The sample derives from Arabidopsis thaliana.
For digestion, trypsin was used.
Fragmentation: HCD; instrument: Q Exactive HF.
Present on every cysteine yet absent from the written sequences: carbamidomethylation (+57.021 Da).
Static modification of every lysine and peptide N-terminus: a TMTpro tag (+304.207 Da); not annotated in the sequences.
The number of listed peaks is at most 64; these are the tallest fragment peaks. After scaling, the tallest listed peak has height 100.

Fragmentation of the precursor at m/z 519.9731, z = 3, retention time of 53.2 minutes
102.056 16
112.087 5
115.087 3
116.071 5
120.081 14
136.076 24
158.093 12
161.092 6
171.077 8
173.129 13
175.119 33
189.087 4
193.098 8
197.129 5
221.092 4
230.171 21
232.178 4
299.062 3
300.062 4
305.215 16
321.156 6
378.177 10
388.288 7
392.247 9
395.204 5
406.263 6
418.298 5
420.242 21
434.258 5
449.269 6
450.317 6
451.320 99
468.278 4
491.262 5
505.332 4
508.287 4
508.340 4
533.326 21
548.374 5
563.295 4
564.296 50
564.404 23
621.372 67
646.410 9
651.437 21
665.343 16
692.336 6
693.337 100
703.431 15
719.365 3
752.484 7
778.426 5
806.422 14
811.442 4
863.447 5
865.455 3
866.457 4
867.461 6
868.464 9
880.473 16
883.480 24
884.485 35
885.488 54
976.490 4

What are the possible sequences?
1) SGDELTSLK - 99%

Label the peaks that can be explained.
  693.337 b4+
  451.320 y1+
  564.296 b3+
  564.404 y2+
  651.437 y3+
  665.343 a4+
  102.056 imm. E
  305.215 intact tag
  806.422 b5+
  392.247 b1+
  752.484 y4+
  449.269 b2+
  778.426 a5+
  976.490 b7-H2O+

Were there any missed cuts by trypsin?
It has none.

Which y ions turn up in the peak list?
y1, y2, y3 and y4.